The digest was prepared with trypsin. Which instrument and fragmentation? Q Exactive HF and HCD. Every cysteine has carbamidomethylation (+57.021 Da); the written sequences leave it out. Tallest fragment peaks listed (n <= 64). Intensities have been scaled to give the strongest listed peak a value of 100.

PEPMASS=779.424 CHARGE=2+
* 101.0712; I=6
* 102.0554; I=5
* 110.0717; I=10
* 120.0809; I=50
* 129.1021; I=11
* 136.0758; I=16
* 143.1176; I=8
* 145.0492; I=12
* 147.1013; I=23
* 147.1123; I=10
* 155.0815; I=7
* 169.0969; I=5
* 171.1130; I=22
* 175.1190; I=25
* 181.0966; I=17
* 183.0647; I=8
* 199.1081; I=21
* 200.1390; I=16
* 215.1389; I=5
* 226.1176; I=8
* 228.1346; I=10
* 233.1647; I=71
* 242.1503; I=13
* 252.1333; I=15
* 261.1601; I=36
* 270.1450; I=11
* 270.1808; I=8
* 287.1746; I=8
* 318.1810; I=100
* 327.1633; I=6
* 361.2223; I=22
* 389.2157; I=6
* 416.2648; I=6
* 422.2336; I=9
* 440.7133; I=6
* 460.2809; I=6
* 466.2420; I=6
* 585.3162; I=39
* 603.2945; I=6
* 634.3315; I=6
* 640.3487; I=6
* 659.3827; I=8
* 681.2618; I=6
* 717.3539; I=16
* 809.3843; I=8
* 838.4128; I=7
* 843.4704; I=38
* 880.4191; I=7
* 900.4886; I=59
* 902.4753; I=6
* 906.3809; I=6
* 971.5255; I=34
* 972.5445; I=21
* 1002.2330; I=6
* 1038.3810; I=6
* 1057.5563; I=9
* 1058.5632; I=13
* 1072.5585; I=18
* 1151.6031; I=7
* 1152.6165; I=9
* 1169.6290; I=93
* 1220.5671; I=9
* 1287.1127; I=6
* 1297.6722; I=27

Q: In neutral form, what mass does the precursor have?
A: 1556.833 Da [(m/z − 1.00728) × 2].

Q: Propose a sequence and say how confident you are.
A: FIGAPTAGPSGSVQLR [very strong, 99%]

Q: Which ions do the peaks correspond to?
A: y1 = 175.1190, y3 = 416.2648, y6 = 659.3827, y8 = 843.4704, y8^2+ = 422.2336, y9 = 900.4886, y10 = 971.5255, y11 = 1072.5585, y12 = 1169.6290, y12^2+ = 585.3162, y14 = 1297.6722, b2 = 261.1601, b3 = 318.1810, b4 = 389.2157, y12-H2O = 1151.6031, y12-NH3 = 1152.6165, b7-H2O = 640.3487, a2 = 233.1647, a4 = 361.2223, IG-CO internal = 143.1176, GP internal = 155.0815, AP internal = 169.0969, IG internal = 171.1130, PT-H2O internal = 181.0966, PT internal = 199.1081, VQ-CO internal = 200.1390, GAP internal = 226.1176, VQ internal = 228.1346, QL internal = 242.1503, APT-H2O internal = 252.1333, APT internal = 270.1450, GAPT internal = 327.1633, imm(Q) = 101.0712, imm(F) = 120.0809